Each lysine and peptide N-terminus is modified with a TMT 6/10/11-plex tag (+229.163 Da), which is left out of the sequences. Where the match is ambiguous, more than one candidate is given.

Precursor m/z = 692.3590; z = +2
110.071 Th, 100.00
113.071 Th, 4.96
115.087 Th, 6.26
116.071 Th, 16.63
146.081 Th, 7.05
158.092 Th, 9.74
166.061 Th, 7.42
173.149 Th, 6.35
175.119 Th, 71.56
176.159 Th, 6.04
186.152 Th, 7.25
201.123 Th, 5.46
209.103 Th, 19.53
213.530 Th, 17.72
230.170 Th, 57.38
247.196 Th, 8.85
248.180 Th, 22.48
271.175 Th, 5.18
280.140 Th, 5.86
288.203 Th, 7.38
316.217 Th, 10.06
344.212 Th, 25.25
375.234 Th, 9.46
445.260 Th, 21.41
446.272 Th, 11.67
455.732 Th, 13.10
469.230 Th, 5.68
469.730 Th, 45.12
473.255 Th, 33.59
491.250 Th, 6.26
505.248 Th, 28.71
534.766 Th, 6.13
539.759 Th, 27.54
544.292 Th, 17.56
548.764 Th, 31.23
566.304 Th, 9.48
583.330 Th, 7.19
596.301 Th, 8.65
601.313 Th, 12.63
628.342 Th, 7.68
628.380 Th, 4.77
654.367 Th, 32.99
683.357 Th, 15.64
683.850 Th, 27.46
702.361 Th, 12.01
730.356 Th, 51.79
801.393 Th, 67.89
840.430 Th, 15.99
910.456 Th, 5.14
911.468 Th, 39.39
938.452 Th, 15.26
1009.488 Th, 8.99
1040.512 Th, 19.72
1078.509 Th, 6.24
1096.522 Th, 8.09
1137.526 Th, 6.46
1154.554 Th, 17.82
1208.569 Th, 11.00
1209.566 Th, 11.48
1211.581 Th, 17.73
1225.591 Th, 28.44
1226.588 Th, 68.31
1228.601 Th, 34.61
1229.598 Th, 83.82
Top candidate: NEAGEAHASIR
Conf.: almost certain
Mods: only the fixed ones
Monoisotopic mass: 1382.7105 Da
Explained intensity: 68%
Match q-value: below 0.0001
Taxon: Equus caballus
Precursor neutral mass: 1382.703 Da
Residues the ladder does not order: none
Marked peaks:
H immonium: 110.071
y1: 175.119
b6: 801.393
tag ion: 230.170
b5: 730.356
b7(2+): 469.730
y9: 911.468
b2: 473.255
y6: 654.367
b9(2+): 548.764
b8(2+): 505.248
b9-18(2+): 539.759
prec-17(2+): 683.850
b1: 344.212
a2: 445.260
y10: 1040.512
int. AH: 209.103
b3: 544.292
y8: 840.430
prec-18(2+): 683.357
b7: 938.452
b4: 601.313
a5: 702.361
y4: 446.272
a1: 316.217
y1-17: 158.092
y5-17: 566.304
y3: 375.234
b8: 1009.488
b10-18(2+): 596.301
b9: 1096.522
y2: 288.203
y5: 583.330
b9-18: 1078.509
int. AHA: 280.140
int. SI: 201.123
y2-17: 271.175
a7: 910.456

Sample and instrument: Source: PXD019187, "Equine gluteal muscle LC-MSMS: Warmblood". Source organism: Equus caballus. Sample details: strain: Warmblood; material: gluteus medius muscle; mixed groups: myofibrillar myopathy and control horses in one TMT10 set; extract: RIPA buffer protein extract, tryptic peptides. enzyme=trypsin. Acquired on Q Exactive HF.